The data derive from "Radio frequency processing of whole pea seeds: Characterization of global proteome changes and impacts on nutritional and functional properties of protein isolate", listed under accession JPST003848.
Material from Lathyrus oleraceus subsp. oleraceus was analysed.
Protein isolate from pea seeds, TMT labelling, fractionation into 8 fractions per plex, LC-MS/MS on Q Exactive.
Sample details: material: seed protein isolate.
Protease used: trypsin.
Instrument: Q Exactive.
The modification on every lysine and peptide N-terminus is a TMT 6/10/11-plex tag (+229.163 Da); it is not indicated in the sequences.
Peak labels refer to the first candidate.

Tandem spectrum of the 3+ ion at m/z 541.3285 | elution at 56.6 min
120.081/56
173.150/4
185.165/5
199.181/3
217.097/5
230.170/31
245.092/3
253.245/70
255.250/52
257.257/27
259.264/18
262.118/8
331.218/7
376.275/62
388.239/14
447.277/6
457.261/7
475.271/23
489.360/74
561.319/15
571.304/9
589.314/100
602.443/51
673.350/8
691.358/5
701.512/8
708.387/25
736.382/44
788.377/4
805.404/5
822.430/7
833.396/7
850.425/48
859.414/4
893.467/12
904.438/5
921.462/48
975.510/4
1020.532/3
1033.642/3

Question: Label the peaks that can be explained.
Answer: 120.081 immonium F, 230.170 cleaved tag, 262.118 internal NF, 331.218 b1, 376.275 y1, 388.239 b2, 447.277 a3, 457.261 b3-H2O, 475.271 b3, 489.360 y2, 561.319 a4, 571.304 b4-H2O, 589.314 b4, 602.443 y3, 701.512 y4, 708.387 a5, 736.382 b5, 822.430 a6, 833.396 b6-NH3, 850.425 b6, 893.467 a7, 904.438 b7-NH3, 921.462 b7, 1020.532 b8

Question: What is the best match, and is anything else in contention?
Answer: TGSNFNAVILK
How sure: 99%